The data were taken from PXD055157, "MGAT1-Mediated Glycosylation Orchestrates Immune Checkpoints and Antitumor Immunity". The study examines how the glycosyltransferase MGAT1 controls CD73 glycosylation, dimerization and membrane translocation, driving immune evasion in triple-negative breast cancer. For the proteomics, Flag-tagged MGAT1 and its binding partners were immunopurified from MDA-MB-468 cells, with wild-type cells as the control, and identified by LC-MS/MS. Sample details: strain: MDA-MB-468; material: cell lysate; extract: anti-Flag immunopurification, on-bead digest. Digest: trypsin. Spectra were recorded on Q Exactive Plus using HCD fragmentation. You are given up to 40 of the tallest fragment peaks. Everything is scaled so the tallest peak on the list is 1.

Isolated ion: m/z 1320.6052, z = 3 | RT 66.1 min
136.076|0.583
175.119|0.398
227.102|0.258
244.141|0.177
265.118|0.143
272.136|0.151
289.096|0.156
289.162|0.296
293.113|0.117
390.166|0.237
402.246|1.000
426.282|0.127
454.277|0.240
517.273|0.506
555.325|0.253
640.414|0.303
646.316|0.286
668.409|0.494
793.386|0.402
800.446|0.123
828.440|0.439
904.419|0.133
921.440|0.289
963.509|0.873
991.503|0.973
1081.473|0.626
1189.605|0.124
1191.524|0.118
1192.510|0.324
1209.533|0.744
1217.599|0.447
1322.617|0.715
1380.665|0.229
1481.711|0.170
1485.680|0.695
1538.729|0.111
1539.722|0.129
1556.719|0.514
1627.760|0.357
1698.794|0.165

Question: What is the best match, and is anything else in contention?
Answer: RSPLTIC(+57.02)YPEYTGSNTYEEAAAYIQC(+57.02)QFEDLNR (confident, 99%)

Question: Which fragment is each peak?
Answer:
ion	m/z
y_3	402.25
b_8	991.50
a_8	963.51
y_9	1209.53
y_10	1322.62
y_11	1485.68
y_8	1081.47
Y immonium	136.08
y_12	1556.72
y_4	517.27
b_6	668.41
b_10	1217.60
b_7	828.44
y_6	793.39
y_1	175.12
y_13	1627.76
y_9-NH3	1192.51
a_6	640.41
y_2	289.16
y_7	921.44
y_5	646.32
int PE	227.10
b_5	555.33
b_4	454.28
int YPE	390.17
b_11	1380.67
b_2	244.14
b_12	1481.71
y_14	1698.79
int QC(+57.02)	289.10
y_2-NH3	272.14
int YT	265.12
y_7-NH3	904.42
b_13 M+1	1539.72
a_4	426.28
a_10	1189.61
a_7	800.45
y_9-H2O	1191.52
int EY	293.11
b_13	1538.73

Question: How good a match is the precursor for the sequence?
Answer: The expected m/z is 1320.5999, making the error +4.0 ppm.

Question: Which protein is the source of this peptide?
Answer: Guanine nucleotide-binding protein G(i) subunit alpha-3 (GNAI3, P08754), residues 280 to 312.